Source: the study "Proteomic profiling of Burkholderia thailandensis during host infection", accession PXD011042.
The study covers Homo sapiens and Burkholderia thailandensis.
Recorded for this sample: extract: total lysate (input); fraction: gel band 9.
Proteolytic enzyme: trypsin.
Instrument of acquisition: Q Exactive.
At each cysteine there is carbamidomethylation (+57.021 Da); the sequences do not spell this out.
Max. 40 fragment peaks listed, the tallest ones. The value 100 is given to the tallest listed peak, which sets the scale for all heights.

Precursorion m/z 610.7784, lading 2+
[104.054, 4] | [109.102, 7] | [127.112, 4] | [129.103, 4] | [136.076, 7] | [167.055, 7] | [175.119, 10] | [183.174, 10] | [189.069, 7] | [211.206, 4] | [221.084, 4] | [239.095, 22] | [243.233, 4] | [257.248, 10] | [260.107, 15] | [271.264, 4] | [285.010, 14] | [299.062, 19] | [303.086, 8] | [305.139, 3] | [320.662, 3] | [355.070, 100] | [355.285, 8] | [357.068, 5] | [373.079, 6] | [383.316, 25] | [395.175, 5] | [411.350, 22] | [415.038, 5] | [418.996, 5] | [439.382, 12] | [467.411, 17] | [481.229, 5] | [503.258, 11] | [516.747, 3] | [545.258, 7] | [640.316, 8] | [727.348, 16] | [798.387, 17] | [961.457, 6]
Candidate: MGAYASHGGVDR (confident)
Calculated monoisotopic mass: 1219.5404 Da
Precursor error: +1.5 ppm
Backbone bonds with an ion: 8 of 11
Protein: Alkyl hydroperoxide reductase AhpD (ahpD, A0AAW9CYW3)
Species: Burkholderia thailandensis
Observed mass: 1219.542 Da
Order not shown by the fragments: G8-D11
Annotation: 798.387 is y8, 727.348 is y7, 260.107 is b3, 503.258 is y5, 175.119 is y1, 640.316 is y6, 545.258 is y11++, 136.076 is imm. Y, 189.069 is b2, 961.457 is y9, 481.229 is y9++, 104.054 is imm. M, 516.747 is y10++, 320.662 is y6++